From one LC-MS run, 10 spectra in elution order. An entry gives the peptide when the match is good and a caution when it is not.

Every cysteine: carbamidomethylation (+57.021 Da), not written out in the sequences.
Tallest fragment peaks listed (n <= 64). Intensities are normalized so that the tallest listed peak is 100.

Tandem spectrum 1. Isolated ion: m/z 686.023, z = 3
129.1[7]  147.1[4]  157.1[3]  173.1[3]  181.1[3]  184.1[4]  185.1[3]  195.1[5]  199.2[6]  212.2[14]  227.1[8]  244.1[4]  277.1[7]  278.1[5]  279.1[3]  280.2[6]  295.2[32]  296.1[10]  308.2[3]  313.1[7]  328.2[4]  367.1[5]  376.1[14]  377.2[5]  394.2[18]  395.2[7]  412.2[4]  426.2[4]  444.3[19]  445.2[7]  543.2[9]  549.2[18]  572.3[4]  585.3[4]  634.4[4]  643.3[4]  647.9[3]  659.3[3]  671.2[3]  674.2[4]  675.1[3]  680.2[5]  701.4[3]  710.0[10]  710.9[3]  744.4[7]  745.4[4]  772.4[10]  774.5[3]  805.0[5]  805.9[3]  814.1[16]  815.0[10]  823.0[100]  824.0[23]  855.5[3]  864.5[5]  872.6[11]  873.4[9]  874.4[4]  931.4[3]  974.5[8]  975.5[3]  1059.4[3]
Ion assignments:
147.1 y1+ +K
444.3 y4+ +PTV
572.3 y5+ +K
643.3 y6+ +A
744.4 y7+ +T
974.5 y9+ +TE
659.3 y12++ +TNQ
710.0 y13++ +T
774.5 y14++ +E
823.0 y15++ +P
549.2 y15+++
872.6 y16++ +V
212.2 b2+ +NP
313.1 b3+ +T
412.2 b4+ +V
426.2 y4-H2O+
814.1 y15-H2O++
195.1 b2-NH3+
295.2 b3-H2O+
394.2 b4-H2O+
184.1 a2+
445.2 y4+ iso1
745.4 y7+ iso1
975.5 y9+ iso1
Potential peptides:
- NPTVPETTNQTETAKPTVK | confident
PTMs: none | Elemental formula: C87H146N24O33 | Calculated monoisotopic mass: 2055.0484 Da | Explained intensity: 58% | Protein match: Double parked, isoform A (dup, Q7JVY2) | Observed mass: 2055.047 Da | Order taken from the database: N1-P2, T8-Q10, T11-E12, P16-V18

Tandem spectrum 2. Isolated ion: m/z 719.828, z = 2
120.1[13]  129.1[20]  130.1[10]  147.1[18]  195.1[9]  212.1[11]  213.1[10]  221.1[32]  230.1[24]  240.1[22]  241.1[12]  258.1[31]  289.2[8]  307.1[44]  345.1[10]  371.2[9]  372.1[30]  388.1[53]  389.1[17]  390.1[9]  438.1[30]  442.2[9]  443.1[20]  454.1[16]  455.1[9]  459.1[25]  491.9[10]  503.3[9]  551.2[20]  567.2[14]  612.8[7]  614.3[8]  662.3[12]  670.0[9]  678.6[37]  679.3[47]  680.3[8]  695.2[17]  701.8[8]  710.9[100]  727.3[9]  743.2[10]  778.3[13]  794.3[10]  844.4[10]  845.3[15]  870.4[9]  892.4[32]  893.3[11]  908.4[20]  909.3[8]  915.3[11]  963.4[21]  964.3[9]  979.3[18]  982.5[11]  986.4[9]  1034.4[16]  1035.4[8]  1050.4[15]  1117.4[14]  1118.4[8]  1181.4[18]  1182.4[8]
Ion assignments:
147.1 y1+ +K
307.1 y2+ +C
454.1 y3+ +M(ox)
567.2 y4+ +L
695.2 y5+ +Q
794.3 y6+ +V
908.4 y7+ +N
979.3 y8+ +A
1050.4 y9+ +A
1181.4 y10+ +M
258.1 b2+ +QE
389.1 b3+ +M
129.1 y1-H2O+
289.2 y2-H2O+
240.1 b2-H2O+
372.1 b3-NH3+
442.2 b4-H2O+
443.1 b4-NH3+
727.3 b7-NH3+
230.1 a2+
503.3 a5+
844.4 a8+
710.9 parent-H2O++
909.3 y7+ iso1
1182.4 y10+ iso1
Potential peptides:
- QEMAANVQLM(ox)CK | confident
PTMs: oxidation on M10 | Elemental formula: C57H99N17O20S3 | Calculated monoisotopic mass: 1437.6414 Da | Explained intensity: 46% | Protein match: Integrator complex subunit 8 (IntS8, A1ZAK1) | Observed mass: 1437.641 Da | Order taken from the database: Q1-E2

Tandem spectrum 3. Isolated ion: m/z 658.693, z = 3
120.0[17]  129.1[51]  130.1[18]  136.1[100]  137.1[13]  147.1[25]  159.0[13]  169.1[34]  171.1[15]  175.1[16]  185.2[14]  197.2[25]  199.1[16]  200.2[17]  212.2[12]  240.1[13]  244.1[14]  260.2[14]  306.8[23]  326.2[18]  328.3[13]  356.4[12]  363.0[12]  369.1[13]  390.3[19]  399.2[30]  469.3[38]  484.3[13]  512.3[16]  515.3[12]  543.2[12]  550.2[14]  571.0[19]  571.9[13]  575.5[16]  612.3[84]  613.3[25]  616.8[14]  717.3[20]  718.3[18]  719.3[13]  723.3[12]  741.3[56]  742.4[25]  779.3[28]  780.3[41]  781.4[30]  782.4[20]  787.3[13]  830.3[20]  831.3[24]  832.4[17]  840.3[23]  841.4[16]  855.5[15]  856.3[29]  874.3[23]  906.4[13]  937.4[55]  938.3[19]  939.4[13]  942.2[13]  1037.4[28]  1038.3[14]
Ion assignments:
175.1 y1+ +R
515.3 y5+
612.3 y6+ +P
306.8 y6++
741.3 y7+ +E
840.3 y8+ +V
937.4 y9+ +P
469.3 y9++
787.3 b8+
874.3 b9+ +S
1037.4 b10+ +Y
723.3 y7-H2O+
856.3 b9-H2O+
136.1 Y immonium
613.3 y6+ iso1
742.4 y7+ iso1
841.4 y8+ iso1
938.3 y9+ iso1
1038.3 b10+ iso1
Potential peptides:
- KLSNTSVGSYPVEPAVAVR | probable
PTMs: none | Elemental formula: C87H144N24O28 | Calculated monoisotopic mass: 1973.0582 Da | Explained intensity: 42% | Observed mass: 1973.057 Da | Order taken from the database: K1-G8, A15-V18

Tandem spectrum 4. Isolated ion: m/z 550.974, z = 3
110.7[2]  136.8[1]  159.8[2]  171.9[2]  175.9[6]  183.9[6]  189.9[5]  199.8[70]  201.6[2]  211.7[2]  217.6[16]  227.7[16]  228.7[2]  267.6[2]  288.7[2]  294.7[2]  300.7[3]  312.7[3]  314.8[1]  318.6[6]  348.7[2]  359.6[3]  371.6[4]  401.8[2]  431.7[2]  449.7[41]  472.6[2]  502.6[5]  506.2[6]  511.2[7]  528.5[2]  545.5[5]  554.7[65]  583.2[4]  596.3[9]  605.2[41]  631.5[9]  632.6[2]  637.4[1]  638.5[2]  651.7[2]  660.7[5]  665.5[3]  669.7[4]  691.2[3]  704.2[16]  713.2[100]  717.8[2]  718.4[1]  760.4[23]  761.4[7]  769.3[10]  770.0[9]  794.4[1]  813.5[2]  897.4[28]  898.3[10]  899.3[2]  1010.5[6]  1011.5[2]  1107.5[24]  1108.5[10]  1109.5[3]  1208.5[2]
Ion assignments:
631.5 y5+
760.4 y6+ +E
897.4 y7+ +H
449.7 y7++
1010.5 y8+ +I
1107.5 y9+ +P
554.7 y9++
605.2 y10++ +T
669.7 y11++ +E
713.2 y12++ +S
769.3 y13++ +I
596.3 y10-NH3++ or y10-H2O++
704.2 y12-H2O++ or y12-NH3++
632.6 y5+ iso1
761.4 y6+ iso1
898.3 y7+ iso1
1011.5 y8+ iso1
1108.5 y9+ iso1
Potential peptides:
- IISETPIHEETLLR | confident
PTMs: none | Elemental formula: C73H123N19O24 | Calculated monoisotopic mass: 1649.8988 Da | Explained intensity: 64% | Protein match: Integrator complex subunit 1 (IntS1, Q9W1C5) | Observed mass: 1649.900 Da | Order taken from the database: E10-R14

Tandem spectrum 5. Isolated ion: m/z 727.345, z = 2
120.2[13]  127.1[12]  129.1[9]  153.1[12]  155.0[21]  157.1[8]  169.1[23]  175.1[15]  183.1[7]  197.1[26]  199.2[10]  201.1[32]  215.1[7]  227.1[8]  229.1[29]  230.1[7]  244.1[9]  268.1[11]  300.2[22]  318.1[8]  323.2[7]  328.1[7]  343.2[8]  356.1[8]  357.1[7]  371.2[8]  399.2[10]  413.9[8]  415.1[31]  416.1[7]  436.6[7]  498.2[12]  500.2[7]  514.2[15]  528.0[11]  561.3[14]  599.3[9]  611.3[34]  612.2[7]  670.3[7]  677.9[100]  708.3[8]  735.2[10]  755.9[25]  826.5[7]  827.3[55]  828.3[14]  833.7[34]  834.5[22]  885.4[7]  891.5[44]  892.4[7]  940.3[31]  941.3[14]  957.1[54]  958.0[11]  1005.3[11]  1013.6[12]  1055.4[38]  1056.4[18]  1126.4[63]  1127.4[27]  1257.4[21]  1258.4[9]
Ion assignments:
175.1 y1+ +R
498.2 y3+ +CY
611.3 y4+ +I
827.3 y6+ +TD
940.3 y7+ +I
1055.4 y8+ +D
1126.4 y9+ +A
1257.4 y10+ +M
677.9 y11++ +P
197.1 b2+ +VP
328.1 b3+ +M
399.2 b4+ +A
514.2 b5+ +D
157.1 y1-H2O+
708.3 y5-H2O+
169.1 a2+
300.2 a3+
371.2 a4+
599.3 a6+
612.2 y4+ iso1
828.3 y6+ iso1
941.3 y7+ iso1
1056.4 y8+ iso1
1127.4 y9+ iso1
1258.4 y10+ iso1
Potential peptides:
- VPMADITDICYR | confident
PTMs: only the fixed ones | Elemental formula: C62H100N16O20S2 | Calculated monoisotopic mass: 1452.6741 Da | Explained intensity: 52% | Observed mass: 1452.675 Da | Order taken from the database: T7-D8, C10-Y11

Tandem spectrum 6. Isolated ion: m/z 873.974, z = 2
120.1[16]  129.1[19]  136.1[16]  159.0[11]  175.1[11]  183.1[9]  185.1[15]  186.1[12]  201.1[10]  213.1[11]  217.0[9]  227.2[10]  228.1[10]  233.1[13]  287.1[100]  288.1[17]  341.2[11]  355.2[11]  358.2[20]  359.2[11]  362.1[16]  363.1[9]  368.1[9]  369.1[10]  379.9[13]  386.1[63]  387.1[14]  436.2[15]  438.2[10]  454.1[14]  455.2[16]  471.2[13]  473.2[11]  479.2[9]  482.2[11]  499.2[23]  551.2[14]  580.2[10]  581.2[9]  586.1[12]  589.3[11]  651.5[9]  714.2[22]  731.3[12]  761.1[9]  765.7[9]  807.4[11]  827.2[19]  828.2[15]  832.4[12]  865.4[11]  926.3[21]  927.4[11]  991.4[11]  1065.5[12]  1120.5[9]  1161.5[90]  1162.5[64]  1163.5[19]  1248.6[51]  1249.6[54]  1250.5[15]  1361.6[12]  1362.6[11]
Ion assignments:
175.1 y1+ +R
288.1 y2+ +L
589.3 y5+ +STL
731.3 y7+ +AA
832.4 y8+ +T
1161.5 y11+ +PTM
1248.6 y12+ +S
1361.6 y13+ +I
159.0 b2+ +TG
287.1 b3+ +Q
386.1 b4+ +V
499.2 b5+ +I
586.1 b6+ +S
368.1 b4-H2O+
369.1 b4-NH3+
358.2 a4+
471.2 a5+
482.2 b5-NH3+ or y9++
387.1 b4+ iso1
1162.5 y11+ iso1
1362.6 y13+ iso1
Potential peptides:
- TGQVISPTMTAASTLLR | confident
PTMs: none | Elemental formula: C74H131N21O25S | Calculated monoisotopic mass: 1745.9346 Da | Explained intensity: 50% | Protein match: Mediator of RNA polymerase II transcription subunit 14 (MED14, Q9W0P8) | Observed mass: 1745.933 Da | Order taken from the database: T1-G2, P7-M9, S13-L15

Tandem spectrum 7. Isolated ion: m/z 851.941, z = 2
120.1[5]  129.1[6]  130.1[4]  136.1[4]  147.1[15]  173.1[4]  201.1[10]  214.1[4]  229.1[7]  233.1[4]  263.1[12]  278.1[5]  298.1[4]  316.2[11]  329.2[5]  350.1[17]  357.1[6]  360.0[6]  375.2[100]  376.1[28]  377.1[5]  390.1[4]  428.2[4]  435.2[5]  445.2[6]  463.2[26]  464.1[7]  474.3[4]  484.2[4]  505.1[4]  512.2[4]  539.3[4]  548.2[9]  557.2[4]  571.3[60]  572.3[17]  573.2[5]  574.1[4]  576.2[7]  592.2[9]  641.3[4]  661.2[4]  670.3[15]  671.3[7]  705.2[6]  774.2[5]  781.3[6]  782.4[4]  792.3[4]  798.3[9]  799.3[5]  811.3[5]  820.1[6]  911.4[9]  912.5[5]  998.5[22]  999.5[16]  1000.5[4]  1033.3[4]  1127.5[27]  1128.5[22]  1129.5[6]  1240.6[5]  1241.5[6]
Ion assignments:
147.1 y1+ +K
278.1 y2+ +M
375.2 y3+ +P
474.3 y4+ +V
571.3 y5+ +P
670.3 y6+ +V
798.3 y7+ +Q
911.4 y8+ +L
998.5 y9+ +S
1127.5 y10+ +E
1240.6 y11+ +I
201.1 b2+ +IS
316.2 b3+ +D
463.2 b4+ +M(ox)
576.2 b5+ +I
705.2 b6+ +E
792.3 b7+ +S
1033.3 b9+ +LQ
129.1 y1-H2O+
357.1 y3-H2O+
781.3 y7-NH3+
298.1 b3-H2O+
445.2 b4-H2O+
774.2 b7-H2O+
173.1 a2+
435.2 a4+
548.2 a5+
376.1 y3+ iso1
464.1 b4+ iso1
572.3 y5+ iso1
671.3 y6+ iso1
782.4 y7-NH3+ iso1
799.3 y7+ iso1
912.5 y8+ iso1
999.5 y9+ iso1
1128.5 y10+ iso1
Potential peptides:
- ISDM(ox)IESLQVPVPMK | confident
PTMs: oxidation on M4 | Elemental formula: C74H127N17O24S2 | Calculated monoisotopic mass: 1701.8681 Da | Explained intensity: 77% | Protein match: Integrator complex subunit 7 (defl, Q9VT41) | Observed mass: 1701.867 Da | Order taken from the database: I1-S2

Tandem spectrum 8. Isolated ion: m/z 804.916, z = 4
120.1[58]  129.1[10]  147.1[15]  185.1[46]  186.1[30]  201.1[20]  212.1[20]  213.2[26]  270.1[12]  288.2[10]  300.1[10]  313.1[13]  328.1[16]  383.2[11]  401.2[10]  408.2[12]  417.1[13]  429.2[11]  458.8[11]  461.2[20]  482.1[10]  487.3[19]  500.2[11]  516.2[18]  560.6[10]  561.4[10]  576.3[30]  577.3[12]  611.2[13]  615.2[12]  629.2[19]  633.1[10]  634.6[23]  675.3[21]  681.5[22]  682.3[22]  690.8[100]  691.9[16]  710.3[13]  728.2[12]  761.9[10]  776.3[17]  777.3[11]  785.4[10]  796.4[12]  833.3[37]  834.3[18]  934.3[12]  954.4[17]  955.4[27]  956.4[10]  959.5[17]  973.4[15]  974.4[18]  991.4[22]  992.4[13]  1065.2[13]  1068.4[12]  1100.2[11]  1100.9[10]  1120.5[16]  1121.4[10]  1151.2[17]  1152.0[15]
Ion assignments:
147.1 y1+ +K
461.2 y4+ +SQV
576.3 y5+ +D
675.3 y6+ +V
776.3 y7+ +T
833.3 y8+ +G
417.1 y8++
934.3 y9+ +T
991.4 y10+ +G
959.5 y18++
213.2 b2+ +VI
328.1 b3+ +D
429.2 b4+ +T
500.2 b5+ +A
629.2 b6+ +E
728.2 b7+ +V
785.4 b8+ +G
973.4 y10-H2O+
1120.5 y11-H2O+
482.1 b5-H2O+
611.2 b6-H2O+
185.1 a2+
300.1 a3+
401.2 a4+
974.4 y10-NH3+ or b19-H2O++
120.1 F immonium
577.3 y5+ iso1
834.3 y8+ iso1
992.4 y10+ iso1
Potential peptides:
- VIDTAEVGLTTAQFHPDGLIFGTGTVDSQVK | confident
PTMs: none | Elemental formula: C143H226N36O48 | Calculated monoisotopic mass: 3215.6350 Da | Explained intensity: 48% | Protein match: Pre-mRNA-processing factor 19 (Prp19, Q7KLW9) | Observed mass: 3215.635 Da | Order taken from the database: V1-I2, L9-Q13, F14-F21, S28-V30

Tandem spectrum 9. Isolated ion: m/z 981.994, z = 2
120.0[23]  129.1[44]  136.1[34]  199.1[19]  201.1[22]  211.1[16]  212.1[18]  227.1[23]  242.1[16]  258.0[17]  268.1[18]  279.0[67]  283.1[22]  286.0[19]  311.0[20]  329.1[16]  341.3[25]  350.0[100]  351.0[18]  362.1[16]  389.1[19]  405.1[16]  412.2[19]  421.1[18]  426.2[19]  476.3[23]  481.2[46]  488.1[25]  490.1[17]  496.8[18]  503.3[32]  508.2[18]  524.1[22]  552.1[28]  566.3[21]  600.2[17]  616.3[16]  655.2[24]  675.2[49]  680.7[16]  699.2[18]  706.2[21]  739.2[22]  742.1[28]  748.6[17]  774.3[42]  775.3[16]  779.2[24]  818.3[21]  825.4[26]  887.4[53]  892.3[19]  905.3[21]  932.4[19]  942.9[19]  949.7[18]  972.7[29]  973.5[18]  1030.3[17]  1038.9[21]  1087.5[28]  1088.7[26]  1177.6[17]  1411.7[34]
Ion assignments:
503.3 y5+
675.2 y7+ +GD
774.3 y8+ +V
887.4 y9+ +L
1087.5 y11+ +TV
1411.7 y14+ +PNL
279.0 b2+ +M(ox)M
350.0 b3+ +A
481.2 b4+ +M
552.1 b5+ +A
286.0 y3-NH3+
600.2 y6-H2O+
120.0 a1+
524.1 a5+
351.0 b3+ iso1
775.3 y8+ iso1
Potential peptides:
- M(ox)MAMAPNLTVLVGDTVGAR | possible
- MM(ox)AMAPNLTVLVGDTVGAR | possible
Localization is not certain.
Observed mass: 1961.973 Da

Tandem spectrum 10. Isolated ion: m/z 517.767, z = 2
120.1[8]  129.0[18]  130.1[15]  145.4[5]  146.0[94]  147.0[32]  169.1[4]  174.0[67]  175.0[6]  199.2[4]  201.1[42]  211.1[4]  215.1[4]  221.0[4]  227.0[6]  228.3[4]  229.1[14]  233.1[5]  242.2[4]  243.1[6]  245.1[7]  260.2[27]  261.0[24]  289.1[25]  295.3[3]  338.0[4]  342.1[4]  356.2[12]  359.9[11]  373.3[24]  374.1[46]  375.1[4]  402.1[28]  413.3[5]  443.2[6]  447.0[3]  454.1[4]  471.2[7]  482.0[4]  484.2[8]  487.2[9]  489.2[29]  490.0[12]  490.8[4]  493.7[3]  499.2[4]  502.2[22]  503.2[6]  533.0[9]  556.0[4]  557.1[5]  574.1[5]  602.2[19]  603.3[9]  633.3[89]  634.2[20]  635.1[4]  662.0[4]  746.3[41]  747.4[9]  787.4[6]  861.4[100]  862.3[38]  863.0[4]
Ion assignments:
147.0 y1+ +K
260.2 y2+ +L
373.3 y3+ +L
502.2 y4+ +E
633.3 y5+ +M
746.3 y6+ +L
861.4 y7+ +D
174.0 b1+ +(ac)-M
289.1 b2+ +D
402.1 b3+ +L
662.0 b5+ +ME
129.0 y1-H2O+
242.2 y2-H2O+
356.2 y3-NH3+
484.2 y4-H2O+
146.0 a1+
374.1 a3+
503.2 y4+ iso1
634.2 y5+ iso1
747.4 y6+ iso1
862.3 y7+ iso1
Potential peptides:
- (ac)-MDLMELLK | confident
PTMs: acetylation on the N-terminus | Elemental formula: C45H79N9O14S2 | Calculated monoisotopic mass: 1033.5188 Da | Explained intensity: 68% | Protein match: Nuclear pore complex protein Nup93-1 (Nup93-1, Q9XZ06) | Observed mass: 1033.519 Da | Order taken from the database: none

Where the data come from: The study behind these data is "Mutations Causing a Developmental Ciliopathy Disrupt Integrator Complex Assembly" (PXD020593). Organisms in this study: Drosophila melanogaster and Homo sapiens. Digested with trypsin. The measurements were made on Orbitrap Fusion. Fragment masses are of low resolution, good to about 0.5 m/z.